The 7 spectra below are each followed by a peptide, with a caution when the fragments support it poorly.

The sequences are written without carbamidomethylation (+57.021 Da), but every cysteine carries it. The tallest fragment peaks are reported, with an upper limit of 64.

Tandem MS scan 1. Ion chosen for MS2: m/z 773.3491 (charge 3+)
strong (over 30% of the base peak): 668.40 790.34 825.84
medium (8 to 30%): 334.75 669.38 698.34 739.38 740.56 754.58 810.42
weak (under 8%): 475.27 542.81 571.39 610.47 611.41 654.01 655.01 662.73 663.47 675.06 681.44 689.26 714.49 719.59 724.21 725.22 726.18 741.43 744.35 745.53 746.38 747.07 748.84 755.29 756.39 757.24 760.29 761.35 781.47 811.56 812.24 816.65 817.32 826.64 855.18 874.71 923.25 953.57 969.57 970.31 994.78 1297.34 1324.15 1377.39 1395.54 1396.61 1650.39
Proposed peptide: TVQS(ph)DDEDPWAAIAAPPPTTR
Confidence in the match: 0.65
Lower-ranked matches: T(ph)VQSDDEDPWAAIAAPPPTTR, 0.35
Fragment ions under the best match:
  334.75 y6²⁺
  571.39 y5
  662.73 b11²⁺
  668.40 y6
  669.38 y6 isotope
  698.34 b12²⁺
  726.18 b6
  739.38 y7
  740.56 y7 isotope
  754.58 b13²⁺
  757.24 b7-H3PO4
  781.47 b14-H2O²⁺
  790.34 b14²⁺
  810.42 y8
  811.56 y8 isotope
  825.84 b15²⁺
  970.31 b8
  1395.54 b12
  1396.61 b12 isotope

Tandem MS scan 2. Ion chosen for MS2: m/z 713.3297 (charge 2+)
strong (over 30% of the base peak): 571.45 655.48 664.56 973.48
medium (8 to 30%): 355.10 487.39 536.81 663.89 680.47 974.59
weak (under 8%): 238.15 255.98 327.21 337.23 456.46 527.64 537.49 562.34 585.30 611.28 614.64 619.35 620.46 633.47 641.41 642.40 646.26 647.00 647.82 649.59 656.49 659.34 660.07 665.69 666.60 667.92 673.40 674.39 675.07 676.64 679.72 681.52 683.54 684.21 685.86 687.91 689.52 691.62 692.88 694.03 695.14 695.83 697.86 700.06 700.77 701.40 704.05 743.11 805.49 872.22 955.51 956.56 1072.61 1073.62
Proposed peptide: VSS(ph)VPASVYGHSR
Confidence in the match: 0.95
Lower-ranked matches: -
Fragment ions:
  255.98 b3-H3PO4
  355.10 b4-H3PO4
  456.46 y4
  487.39 y9²⁺
  536.81 y10²⁺
  571.45 y11-H3PO4²⁺
  619.35 y5
  620.46 y11²⁺
  663.89 y12²⁺
  664.56 p-H3PO4²⁺
  680.47 a7
  805.49 y7
  955.51 y9-H2O
  973.48 y9
  974.59 y9 isotope
  1072.61 y10
  1073.62 y10 isotope

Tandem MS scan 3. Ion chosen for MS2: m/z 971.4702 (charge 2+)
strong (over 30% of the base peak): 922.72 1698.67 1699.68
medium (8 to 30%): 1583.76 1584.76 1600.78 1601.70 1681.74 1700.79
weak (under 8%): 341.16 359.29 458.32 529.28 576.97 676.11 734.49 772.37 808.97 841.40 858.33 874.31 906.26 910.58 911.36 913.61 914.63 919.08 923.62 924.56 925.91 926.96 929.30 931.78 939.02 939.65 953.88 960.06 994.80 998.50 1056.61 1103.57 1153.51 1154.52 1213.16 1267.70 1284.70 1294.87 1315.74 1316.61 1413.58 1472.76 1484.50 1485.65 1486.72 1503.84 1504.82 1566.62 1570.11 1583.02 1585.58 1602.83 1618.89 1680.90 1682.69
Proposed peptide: NLYGEVIGTRT(ph)EAVDPK
Confidence in the match: 0.70
Lower-ranked matches: NLYGEVIGT(ph)RTEAVDPK, 0.30
Fragment ions under the best match:
  359.29 y3
  529.28 y5
  772.37 b7-NH3
  808.97 y15-H3PO4²⁺
  922.72 p-H3PO4²⁺
  998.50 y9-H3PO4
  1103.57 b10
  1153.51 y10
  1154.52 y10 isotope
  1267.70 y12-H3PO4
  1284.70 b11
  1315.74 b12-H3PO4
  1413.58 b12
  1485.65 b14-H3PO4
  1486.72 b14-H3PO4 isotope
  1583.76 b14
  1584.76 b14 isotope
  1600.78 b15-H3PO4
  1601.70 b15-H3PO4 isotope
  1681.74 b15-NH3
  1682.69 b15-NH3 isotope
  1698.67 b15
  1699.68 b15 isotope

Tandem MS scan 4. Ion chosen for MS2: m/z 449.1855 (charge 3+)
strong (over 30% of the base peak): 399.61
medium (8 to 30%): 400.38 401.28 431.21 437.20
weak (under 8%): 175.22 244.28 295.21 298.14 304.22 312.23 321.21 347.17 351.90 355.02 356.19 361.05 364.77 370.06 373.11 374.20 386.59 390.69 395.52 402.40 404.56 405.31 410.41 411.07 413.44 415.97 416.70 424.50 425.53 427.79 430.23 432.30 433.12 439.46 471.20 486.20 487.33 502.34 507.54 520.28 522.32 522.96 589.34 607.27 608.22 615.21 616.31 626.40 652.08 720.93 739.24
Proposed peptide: SHS(ph)FSLSDTER
Confidence in the match: 0.40
Lower-ranked matches: S(ph)HSFSLSDTER, 0.35; SHSFS(ph)LSDTER, 0.25
Fragment ions under the best match:
  405.31 y3
  502.34 y4-H2O
  520.28 y4
  589.34 y5-H2O
  607.27 y5
  739.24 b6

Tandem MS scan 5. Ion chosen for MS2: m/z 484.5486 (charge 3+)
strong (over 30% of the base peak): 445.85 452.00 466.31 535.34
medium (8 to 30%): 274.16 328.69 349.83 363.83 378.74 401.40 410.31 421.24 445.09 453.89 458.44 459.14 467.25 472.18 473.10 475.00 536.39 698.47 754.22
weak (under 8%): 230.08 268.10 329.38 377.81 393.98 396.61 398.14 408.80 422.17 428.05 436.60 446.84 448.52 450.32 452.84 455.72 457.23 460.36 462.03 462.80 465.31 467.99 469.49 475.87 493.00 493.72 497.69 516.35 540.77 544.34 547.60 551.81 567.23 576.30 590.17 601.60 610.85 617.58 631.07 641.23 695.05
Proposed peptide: S(ph)DSRDLYNFVR
Confidence in the match: 0.55
Lower-ranked matches: SDS(ph)RDLYNFVR, 0.45
Fragment ions under the best match:
  274.16 y2
  328.69 b6-H3PO4²⁺
  349.83 y5²⁺
  410.31 b7-H3PO4²⁺
  421.24 y3
  422.17 y3 isotope
  452.00 p-H3PO4³⁺
  459.14 b7²⁺
  535.34 y4
  536.39 y4 isotope
  540.77 b9-H3PO4²⁺
  641.23 b5
  698.47 y5
  754.22 b6

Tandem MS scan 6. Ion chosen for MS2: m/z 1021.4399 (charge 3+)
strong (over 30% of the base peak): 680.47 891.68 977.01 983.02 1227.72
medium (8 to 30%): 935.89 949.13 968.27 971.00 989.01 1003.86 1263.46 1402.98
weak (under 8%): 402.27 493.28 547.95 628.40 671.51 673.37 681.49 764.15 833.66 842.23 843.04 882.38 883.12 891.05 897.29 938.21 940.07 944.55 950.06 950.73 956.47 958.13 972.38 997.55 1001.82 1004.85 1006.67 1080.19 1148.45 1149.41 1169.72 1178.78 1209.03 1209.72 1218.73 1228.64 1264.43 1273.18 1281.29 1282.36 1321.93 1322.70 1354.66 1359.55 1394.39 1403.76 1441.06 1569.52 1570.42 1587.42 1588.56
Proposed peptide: EKPSS(ph)PPTFDDGPTS(ph)PPASLHEPEPSAK
Confidence in the match: 0.65
Lower-ranked matches: EKPS(ph)SPPTFDDGPTS(ph)PPASLHEPEPSAK, 0.20; another sequence or form, 0.15
Fragment ions under the best match:
  628.40 y6
  680.47 y13²⁺
  891.68 y17²⁺
  935.89 b18-H3PO4²⁺ or y26³⁺
  989.01 p-H3PO4³⁺
  1006.67 y19²⁺
  1080.19 y20²⁺
  1227.72 y23²⁺
  1263.46 b11-H2O
  1359.55 y13
  1402.98 y26²⁺

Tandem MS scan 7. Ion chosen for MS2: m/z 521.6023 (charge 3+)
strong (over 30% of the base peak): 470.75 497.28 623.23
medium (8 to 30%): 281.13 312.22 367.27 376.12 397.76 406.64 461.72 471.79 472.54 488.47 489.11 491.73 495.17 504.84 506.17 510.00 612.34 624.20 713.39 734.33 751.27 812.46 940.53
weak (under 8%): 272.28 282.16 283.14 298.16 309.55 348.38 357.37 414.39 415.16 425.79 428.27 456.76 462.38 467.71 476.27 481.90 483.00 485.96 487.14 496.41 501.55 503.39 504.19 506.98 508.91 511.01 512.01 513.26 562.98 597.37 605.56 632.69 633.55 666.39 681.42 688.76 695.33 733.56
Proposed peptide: KSPTVVTVQPSS(ph)PR
Confidence in the match: 0.90
Lower-ranked matches: KSPTVVTVQPS(ph)SPR, 0.10
Fragment ions under the best match:
  272.28 y2
  312.22 y5²⁺
  357.37 b7²⁺
  376.12 y6²⁺
  397.76 b8-H2O²⁺
  406.64 b8²⁺
  425.79 y7²⁺
  428.27 y4-H3PO4
  461.72 b9-H2O²⁺
  470.75 b9²⁺
  476.27 y8²⁺
  489.11 p-H3PO4³⁺
  495.17 b5-H2O
  513.26 b5
  562.98 b11²⁺
  597.37 b12-H3PO4²⁺
  612.34 b6
  623.23 y5
  624.20 y5 isotope
  713.39 b7
  734.33 y6-NH3
  751.27 y6
  812.46 b8
  940.53 b9

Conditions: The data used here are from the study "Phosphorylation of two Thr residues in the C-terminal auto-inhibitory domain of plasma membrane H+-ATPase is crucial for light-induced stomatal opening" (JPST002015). Taxonomy: Arabidopsis thaliana. Digested with trypsin. The peptides were measured on LTQ Orbitrap. Fragments were measured at unit resolution, so match them within 0.5 m/z.